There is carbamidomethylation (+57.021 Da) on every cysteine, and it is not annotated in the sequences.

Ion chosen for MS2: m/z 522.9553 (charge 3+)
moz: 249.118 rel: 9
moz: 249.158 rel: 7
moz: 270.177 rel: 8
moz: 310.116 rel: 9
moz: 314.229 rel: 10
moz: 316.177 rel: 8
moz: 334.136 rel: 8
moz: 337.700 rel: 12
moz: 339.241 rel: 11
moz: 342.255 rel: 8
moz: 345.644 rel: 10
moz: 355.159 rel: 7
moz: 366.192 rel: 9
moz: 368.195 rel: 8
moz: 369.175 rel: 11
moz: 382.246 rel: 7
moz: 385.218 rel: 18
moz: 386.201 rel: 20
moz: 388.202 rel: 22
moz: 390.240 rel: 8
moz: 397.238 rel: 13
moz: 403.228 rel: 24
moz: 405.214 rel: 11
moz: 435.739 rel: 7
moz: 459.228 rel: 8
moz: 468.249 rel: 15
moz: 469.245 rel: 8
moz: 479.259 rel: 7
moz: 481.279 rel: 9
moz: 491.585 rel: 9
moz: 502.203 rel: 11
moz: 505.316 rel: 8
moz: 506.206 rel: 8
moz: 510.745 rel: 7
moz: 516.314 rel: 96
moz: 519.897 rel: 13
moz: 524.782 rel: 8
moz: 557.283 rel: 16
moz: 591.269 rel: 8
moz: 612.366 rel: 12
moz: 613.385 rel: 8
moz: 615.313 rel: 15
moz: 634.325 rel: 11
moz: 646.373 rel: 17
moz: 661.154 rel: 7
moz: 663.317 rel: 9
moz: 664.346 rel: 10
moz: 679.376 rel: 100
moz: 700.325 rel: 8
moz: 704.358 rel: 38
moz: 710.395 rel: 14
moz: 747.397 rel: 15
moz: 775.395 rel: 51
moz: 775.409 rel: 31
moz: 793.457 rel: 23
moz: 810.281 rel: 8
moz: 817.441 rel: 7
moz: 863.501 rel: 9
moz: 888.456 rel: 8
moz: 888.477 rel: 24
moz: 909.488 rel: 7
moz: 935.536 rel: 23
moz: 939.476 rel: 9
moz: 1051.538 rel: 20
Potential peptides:
  FEDKLAALYIQQK, 0.99
Monoisotopic mass: 1565.8453 Da
Explained intensity: 50%
Bonds covered: 6 of 12
Measured neutral mass: 1565.844 Da
Order not fixed by the main ion series: E2-A6, Q11-K13
Explained peaks: 403.228 y3, 516.314 y4, 679.376 y5, 863.501 y7, 710.395 y12 2+, 704.358 b6, 775.395 b7, 388.202 b7 2+, 888.477 b8, 1051.538 b9, 385.218 y3-H2O, 386.201 y3-NH3, 615.313 b5-H2O, 435.739 b8-H2O 2+, 747.397 a7, 390.240 internal LYI, 405.214 internal YIQ

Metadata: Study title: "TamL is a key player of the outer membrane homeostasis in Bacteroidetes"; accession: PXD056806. The sample was taken from Flavobacterium johnsoniae. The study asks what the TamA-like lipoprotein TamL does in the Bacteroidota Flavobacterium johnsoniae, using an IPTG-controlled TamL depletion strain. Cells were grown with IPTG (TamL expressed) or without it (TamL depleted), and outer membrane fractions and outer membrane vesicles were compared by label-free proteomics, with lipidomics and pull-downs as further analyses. The proteins underwent trypsin digestion. These spectra were measured on timsTOF Pro.